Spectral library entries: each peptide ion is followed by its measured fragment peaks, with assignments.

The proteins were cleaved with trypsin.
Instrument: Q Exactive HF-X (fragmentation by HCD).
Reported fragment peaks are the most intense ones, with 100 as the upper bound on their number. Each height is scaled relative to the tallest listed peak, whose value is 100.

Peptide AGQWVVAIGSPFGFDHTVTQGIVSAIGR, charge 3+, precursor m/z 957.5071
m/z 110.07 (I=13) <Imm-H>
m/z 120.08 (I=100) <Imm-F>
m/z 129.07 (I=10) <b2>
m/z 129.10 (I=17)
m/z 130.09 (I=11)
m/z 136.08 (I=64)
m/z 147.08 (I=12)
m/z 147.11 (I=24)
m/z 155.08 (I=9)
m/z 159.09 (I=33) <Imm-W>
m/z 175.12 (I=23) <y1>
m/z 177.10 (I=12)
m/z 185.09 (I=9)
m/z 185.17 (I=11)
m/z 187.14 (I=11)
m/z 199.11 (I=14)
m/z 201.12 (I=31)
m/z 205.10 (I=13)
m/z 212.10 (I=9)
m/z 213.09 (I=17)
m/z 215.14 (I=19)
m/z 217.14 (I=8)
m/z 221.09 (I=9)
m/z 227.10 (I=27)
m/z 229.12 (I=15)
m/z 242.15 (I=11) <int. AIG>
m/z 243.13 (I=9)
m/z 257.12 (I=28) <b3>
m/z 260.20 (I=11)
m/z 263.11 (I=14)
m/z 268.17 (I=24)
m/z 276.13 (I=16)
m/z 277.12 (I=17)
m/z 292.13 (I=22)
m/z 311.17 (I=9)
m/z 333.19 (I=14)
m/z 334.14 (I=9)
m/z 341.15 (I=10)
m/z 358.14 (I=14)
m/z 360.16 (I=9)
m/z 363.17 (I=9)
m/z 375.17 (I=14)
m/z 393.18 (I=9)
m/z 403.16 (I=11)
m/z 405.18 (I=10)
m/z 415.21 (I=11) <a4>
m/z 421.17 (I=9)
m/z 429.18 (I=14)
m/z 443.20 (I=23) <b4>
m/z 473.24 (I=9)
m/z 474.19 (I=9)
m/z 488.21 (I=16)
m/z 497.25 (I=12)
m/z 503.30 (I=12) <y5>
m/z 506.22 (I=9)
m/z 514.28 (I=11)
m/z 526.31 (I=17)
m/z 532.29 (I=12)
m/z 542.27 (I=21) <b5>
m/z 556.28 (I=11)
m/z 575.29 (I=9)
m/z 601.30 (I=21)
m/z 619.31 (I=12)
m/z 641.35 (I=9) <b6>
m/z 708.33 (I=9)
m/z 714.37 (I=11)
m/z 718.39 (I=8) <y14-H2O 2+>
m/z 799.42 (I=13)
m/z 816.37 (I=9)
m/z 829.43 (I=9) <y16 2+>
m/z 833.36 (I=9)
m/z 833.89 (I=47)
m/z 844.34 (I=11)
m/z 869.41 (I=16)
m/z 928.46 (I=16)
m/z 929.45 (I=8)
m/z 951.50 (I=24) <y18 2+>
m/z 959.54 (I=36)
m/z 973.46 (I=12)
m/z 1001.59 (I=15) <y10>
m/z 1015.00 (I=9) <y20-NH3 2+>
m/z 1023.53 (I=29) <y20 2+>
m/z 1030.52 (I=16)
m/z 1075.53 (I=26)
m/z 1080.08 (I=16) <y21 2+>
m/z 1103.57 (I=11)
m/z 1115.59 (I=21) <y22 2+>
m/z 1148.57 (I=12)
m/z 1165.14 (I=16) <y23 2+>
m/z 1201.69 (I=9) <y12>
m/z 1215.64 (I=10)
m/z 1238.59 (I=28)
m/z 1241.66 (I=9)
m/z 1309.63 (I=24)
m/z 1338.77 (I=9) <y13>
m/z 1342.72 (I=12)
m/z 1415.68 (I=9)
m/z 1440.67 (I=13)
m/z 1666.77 (I=63)
m/z 1737.81 (I=11)
Conf.: 99%